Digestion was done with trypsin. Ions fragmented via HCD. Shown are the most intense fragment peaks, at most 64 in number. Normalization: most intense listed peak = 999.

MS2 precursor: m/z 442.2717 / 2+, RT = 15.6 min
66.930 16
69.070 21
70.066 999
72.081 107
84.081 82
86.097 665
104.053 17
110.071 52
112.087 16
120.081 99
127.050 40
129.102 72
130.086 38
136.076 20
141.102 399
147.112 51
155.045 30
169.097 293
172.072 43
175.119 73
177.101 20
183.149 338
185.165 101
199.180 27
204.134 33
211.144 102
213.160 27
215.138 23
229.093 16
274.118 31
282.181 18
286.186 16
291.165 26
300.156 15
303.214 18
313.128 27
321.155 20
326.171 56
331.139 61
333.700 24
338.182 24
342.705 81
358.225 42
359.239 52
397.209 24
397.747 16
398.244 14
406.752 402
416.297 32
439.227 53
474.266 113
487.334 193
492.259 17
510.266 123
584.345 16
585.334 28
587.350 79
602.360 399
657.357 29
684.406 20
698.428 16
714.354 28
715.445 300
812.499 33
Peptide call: APLDALRK, near certain
Molecular formula: C39H70N12O11
Bonds covered: 7 of 7
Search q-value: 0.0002
Interpreted peaks:
70.066: imm. P
84.081: imm. K-NH3
86.097: imm. L/I
112.087: imm. R-NH3
129.102: y1-H2O
130.086: y1-NH3
141.102: a2
147.112: y1
169.097: b2
183.149: internal PL-CO
211.144: internal PL
282.181: b3
286.186: y2-NH3
300.156: internal LDA
303.214: y2
326.171: internal PLD
358.225: y6^2+
397.209: b4
397.747: y7-H2O^2+
406.752: y7^2+
416.297: y3
487.334: y4
584.345: y5-H2O
585.334: y5-NH3
602.360: y5
715.445: y6
812.499: y7
Another precursor seems to contribute: GNGFATYR [z=2] - b2 172.072, y1 175.119, b3 229.093, y2 338.182, y3 439.227, y4 510.266, y6 714.354